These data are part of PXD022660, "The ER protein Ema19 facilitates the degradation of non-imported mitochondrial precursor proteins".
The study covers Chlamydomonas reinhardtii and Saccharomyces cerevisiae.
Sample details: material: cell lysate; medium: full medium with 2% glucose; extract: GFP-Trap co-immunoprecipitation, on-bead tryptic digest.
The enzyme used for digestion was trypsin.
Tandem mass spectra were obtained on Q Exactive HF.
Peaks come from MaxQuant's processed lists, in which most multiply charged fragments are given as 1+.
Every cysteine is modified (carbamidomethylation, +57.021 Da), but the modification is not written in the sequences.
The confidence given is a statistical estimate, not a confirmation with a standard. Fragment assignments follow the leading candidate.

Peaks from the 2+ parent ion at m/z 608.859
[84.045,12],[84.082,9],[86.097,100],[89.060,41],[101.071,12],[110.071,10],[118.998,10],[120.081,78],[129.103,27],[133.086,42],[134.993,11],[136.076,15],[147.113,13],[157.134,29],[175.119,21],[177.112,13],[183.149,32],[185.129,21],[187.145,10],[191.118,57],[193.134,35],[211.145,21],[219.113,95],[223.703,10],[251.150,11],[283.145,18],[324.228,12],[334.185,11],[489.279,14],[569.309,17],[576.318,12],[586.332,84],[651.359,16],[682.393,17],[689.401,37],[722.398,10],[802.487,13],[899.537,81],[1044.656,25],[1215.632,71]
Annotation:
| m/z | ion |
|---|---|
| 147.113 | y(1) |
| 576.318 | y(5) |
| 689.401 | y(6) |
| 802.487 | y(7) |
| 899.537 | y(8) |
| 219.113 | b(2) |
| 129.103 | y(1)-H2O |
| 191.118 | a(2) |
| 157.134 | int. IA-CO |
| 183.149 | int. PI-CO |
| 185.129 | int. IA |
| 211.145 | int. PI |
| 324.228 | int. PIL |
| 569.309 | int. PILMN |
| 682.393 | int. PILMNI |
| 84.082 | imm(K-NH3) |
| 86.097 | imm(L/I) |
| 120.081 | imm(F) |
Best match: AFVPILMNIAK
Posterior probability: 99%
Also possible: none
Modified residues: none
Chemical formula: C58H97N13O13S
Backbone bonds with an ion: 6 of 10
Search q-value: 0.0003
Order not fixed by the main ion series: A1-F2, M7-A10